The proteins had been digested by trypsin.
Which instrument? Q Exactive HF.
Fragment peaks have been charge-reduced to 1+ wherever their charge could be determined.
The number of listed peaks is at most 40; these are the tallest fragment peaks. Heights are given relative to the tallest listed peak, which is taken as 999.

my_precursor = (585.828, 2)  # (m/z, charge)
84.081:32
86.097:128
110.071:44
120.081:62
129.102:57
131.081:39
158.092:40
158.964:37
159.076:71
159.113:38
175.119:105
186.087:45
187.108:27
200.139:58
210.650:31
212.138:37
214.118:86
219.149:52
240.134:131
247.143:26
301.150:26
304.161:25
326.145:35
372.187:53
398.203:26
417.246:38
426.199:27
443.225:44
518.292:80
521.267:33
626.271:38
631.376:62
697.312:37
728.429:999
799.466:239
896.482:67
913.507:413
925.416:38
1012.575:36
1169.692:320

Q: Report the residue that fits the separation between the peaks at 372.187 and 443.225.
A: The residue matching the gap of 71.038 is alanine (A), residue mass 71.037.

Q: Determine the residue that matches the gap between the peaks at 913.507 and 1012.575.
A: Here the gap is 99.068, a match for valine (V) with its residue mass of 99.068.

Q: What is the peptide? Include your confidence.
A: ASVNAPLTIER
Reliability: 99%
Could also be: none

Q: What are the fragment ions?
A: y1 +R 175.119; y2 +E 304.161; y3 +I 417.246; y4 +T 518.292; y5 +L 631.376; y6 +P 728.429; y7 +A 799.466; y8 +N 913.507; y9 +V 1012.575; b2 +AS 159.076; b4 +VN 372.187; b5 +A 443.225; y1-NH3 158.092; y8-NH3 896.482; b3-H2O 240.134; b5-NH3 426.199; a2 131.081; SV-CO internal 159.113; NA internal 186.087; SV internal 187.108; VN internal 214.118; SVN internal 301.150; imm(L/I) 86.097

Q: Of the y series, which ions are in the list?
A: y1, y2, y3, y4, y5, y6, y7, y8 and y9.

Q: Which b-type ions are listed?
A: b2, b4 and b5.